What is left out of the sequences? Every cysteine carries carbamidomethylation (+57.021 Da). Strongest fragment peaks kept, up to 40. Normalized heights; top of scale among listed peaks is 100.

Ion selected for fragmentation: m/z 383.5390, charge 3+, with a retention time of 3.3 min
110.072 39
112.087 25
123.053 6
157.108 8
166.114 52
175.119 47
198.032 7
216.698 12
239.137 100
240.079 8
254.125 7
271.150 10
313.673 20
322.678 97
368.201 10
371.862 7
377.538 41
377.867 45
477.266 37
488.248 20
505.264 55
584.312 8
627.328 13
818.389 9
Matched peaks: y1 = 175.119 | y2(2+) = 166.114 | y5(2+) = 322.678 | b2 = 271.150 | b3 = 368.201 | b4 = 505.264 | b7 = 818.389 | y1-H2O = 157.108 | y5-H2O(2+) = 313.673 | b2-NH3 = 254.125 | b5-H2O = 584.312 | a4 = 477.266 | parent-H2O(3+) = 377.538 | parent-NH3(3+) = 377.867 | imm. H = 110.072 | imm. R-NH3 = 112.087
First choice: RNPHPTDRR (prob. 99%)
Error: -0.6 ppm
Share of listed intensity explained: 75%
Cleavages seen: 5 of 8
Source protein: MarR-family transcriptional regulator (FRAAL5864, Q0RDH3)
Organism: Frankia alni
Stretches of unproven order: R1-N2, P5-D7

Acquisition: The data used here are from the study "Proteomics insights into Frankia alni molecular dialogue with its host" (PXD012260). This one is from Frankia alni ACN14a. Recorded for this sample: strain: ACN14a. Peptides were generated by digestion with trypsin. Mass spectrometer used: Q Exactive.